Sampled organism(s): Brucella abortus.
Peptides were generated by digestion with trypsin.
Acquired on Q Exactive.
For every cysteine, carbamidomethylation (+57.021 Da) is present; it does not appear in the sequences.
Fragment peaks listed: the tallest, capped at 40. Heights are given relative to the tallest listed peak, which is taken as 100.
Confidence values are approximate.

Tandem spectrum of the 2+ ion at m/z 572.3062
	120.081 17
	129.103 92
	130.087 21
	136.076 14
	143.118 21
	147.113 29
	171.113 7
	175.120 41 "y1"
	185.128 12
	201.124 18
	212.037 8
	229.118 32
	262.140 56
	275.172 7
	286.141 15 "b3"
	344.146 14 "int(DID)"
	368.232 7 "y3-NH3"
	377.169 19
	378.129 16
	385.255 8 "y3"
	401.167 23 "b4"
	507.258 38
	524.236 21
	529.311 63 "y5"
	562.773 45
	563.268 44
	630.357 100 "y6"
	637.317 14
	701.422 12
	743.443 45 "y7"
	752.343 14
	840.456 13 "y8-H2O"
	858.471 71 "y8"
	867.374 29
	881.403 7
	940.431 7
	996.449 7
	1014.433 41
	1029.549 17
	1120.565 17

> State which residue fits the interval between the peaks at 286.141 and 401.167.
Here the gap is 115.026, a match for aspartate (D) with its residue mass of 115.027.

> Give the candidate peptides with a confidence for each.
GDIDLTGSPLR
Conf.: firm
Probably co-isolated: KFDDLFDDK (2+, m/z 571.77): y1 (147.113), y2 (262.140), y3 (377.169), y4 (524.236), y5 (637.317), y6 (752.343), y7 (867.374), b7 (881.403)